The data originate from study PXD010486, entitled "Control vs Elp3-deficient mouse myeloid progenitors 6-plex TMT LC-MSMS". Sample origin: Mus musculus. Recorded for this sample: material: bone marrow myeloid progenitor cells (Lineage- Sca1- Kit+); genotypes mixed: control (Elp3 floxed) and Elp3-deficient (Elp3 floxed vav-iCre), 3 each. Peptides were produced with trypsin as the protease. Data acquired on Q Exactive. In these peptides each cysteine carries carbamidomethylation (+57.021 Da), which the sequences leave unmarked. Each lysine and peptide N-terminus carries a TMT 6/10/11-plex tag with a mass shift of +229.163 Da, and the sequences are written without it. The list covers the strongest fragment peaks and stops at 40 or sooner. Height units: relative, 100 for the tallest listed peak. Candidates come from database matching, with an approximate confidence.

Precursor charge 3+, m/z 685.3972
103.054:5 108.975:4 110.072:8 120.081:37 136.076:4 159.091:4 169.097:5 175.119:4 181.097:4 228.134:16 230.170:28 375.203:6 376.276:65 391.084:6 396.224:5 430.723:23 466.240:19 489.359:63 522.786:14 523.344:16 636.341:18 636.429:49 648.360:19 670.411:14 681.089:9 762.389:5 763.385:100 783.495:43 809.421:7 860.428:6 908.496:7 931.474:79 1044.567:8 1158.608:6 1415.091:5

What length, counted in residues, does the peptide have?
14 residues in total.

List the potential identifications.
STMVDPAINLFFLK (99%)

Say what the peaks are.
immonium F	120.08
int(PA)	169.10
int(IN)	228.13
whole tag	230.17
int(NLF)	375.20
y1	376.28
int(PAIN)	396.22
y2	489.36
y3	636.43
b4	648.36
b5	763.39
y4	783.50
b6	860.43
b7	931.47
b8	1044.57
b9	1158.61

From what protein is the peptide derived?
Pre-mRNA-splicing regulator WTAP (Wtap, Q9ER69), residues 110 to 123.

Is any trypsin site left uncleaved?
None were missed.